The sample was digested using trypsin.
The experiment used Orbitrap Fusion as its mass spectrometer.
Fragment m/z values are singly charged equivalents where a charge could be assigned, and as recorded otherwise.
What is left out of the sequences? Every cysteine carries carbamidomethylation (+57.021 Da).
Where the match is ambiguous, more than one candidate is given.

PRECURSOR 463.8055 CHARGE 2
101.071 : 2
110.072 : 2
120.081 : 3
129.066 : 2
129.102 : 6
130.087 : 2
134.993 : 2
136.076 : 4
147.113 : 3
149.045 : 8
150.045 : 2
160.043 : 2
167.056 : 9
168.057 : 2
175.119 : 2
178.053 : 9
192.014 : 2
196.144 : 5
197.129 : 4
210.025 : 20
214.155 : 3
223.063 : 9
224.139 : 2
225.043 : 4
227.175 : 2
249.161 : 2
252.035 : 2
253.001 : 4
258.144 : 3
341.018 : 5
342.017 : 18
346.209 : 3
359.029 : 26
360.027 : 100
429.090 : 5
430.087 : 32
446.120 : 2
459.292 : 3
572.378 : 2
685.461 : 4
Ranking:
1) QILLLAQK	probable
Modified residues: none
Theoretical neutral mass: 925.5961 Da
Matched intensity: 10%
Cleavages seen: 5 of 7
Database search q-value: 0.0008
Precursor neutral mass: 925.596 Da
Order taken from the database: Q1-I2, A6-Q7
Labelled peaks: 147.113 y1 | 346.209 y3 | 459.292 y4 | 572.378 y5 | 685.461 y6 | 129.102 y1-H2O | 130.087 y1-NH3 | 258.144 y2-NH3 | 224.139 b2-H2O | 101.071 a1 | 214.155 a2